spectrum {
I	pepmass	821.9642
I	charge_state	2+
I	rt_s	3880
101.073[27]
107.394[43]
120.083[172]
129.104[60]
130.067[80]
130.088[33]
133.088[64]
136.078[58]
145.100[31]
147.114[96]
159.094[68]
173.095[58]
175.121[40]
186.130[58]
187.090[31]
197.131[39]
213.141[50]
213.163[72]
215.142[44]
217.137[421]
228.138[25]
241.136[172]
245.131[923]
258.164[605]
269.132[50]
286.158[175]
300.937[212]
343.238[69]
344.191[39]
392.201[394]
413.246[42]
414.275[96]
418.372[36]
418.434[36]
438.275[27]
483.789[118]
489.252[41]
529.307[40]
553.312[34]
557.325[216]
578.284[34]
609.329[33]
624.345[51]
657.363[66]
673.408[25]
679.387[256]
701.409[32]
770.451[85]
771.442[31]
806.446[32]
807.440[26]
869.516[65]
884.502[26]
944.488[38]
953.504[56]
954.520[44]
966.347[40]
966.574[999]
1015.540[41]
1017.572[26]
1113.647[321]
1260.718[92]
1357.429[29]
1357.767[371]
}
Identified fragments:
* 147.114 = y1 +K
* 343.238 = y3 +PV
* 414.275 = y4 +A
* 529.307 = y5 +D
* 657.363 = y6 +Q
* 770.451 = y7 +I
* 869.516 = y8 +V
* 966.574 = y9 +P
* 483.789 = y9 2+
* 1113.647 = y10 +F
* 557.325 = y10 2+
* 1260.718 = y11 +F
* 1357.767 = y12 +P
* 679.387 = y12 2+
* 286.158 = b2 +WV
* 129.104 = y1-H2O
* 130.088 = y1-NH3
* 258.164 = a2
* 197.131 = internal VP
* 213.163 = internal VI
* 217.137 = internal PF-CO
* 245.131 = internal PF
* 392.201 = internal PFF
* 438.275 = internal PVIQ
* 489.252 = internal PFFP
* 624.345 = internal PVIQDA
* 701.409 = internal PFFPVI
* 101.073 = imm Q
* 120.083 = imm F
* 159.094 = imm W
Top candidate: WVPFFPVIQDAPVK
How sure: 0.99
Modifications: none; Elemental formula: C83H119N17O18; Calculated monoisotopic mass: 1641.8919 Da; Explained intensity: 78%; Bond coverage: 11 of 13; Precursor neutral mass: 1641.914 Da; Residues the ladder does not order: W1-V2, P12-V13

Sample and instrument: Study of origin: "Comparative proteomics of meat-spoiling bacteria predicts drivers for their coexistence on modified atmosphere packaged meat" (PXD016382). Recorded for this sample: material: bacterial cells; medium: meat simulation medium; time: exponential growth phase. Peptides were generated by digestion with trypsin. The measurements used Q Exactive HF-X as the mass spectrometer and HCD for fragmentation.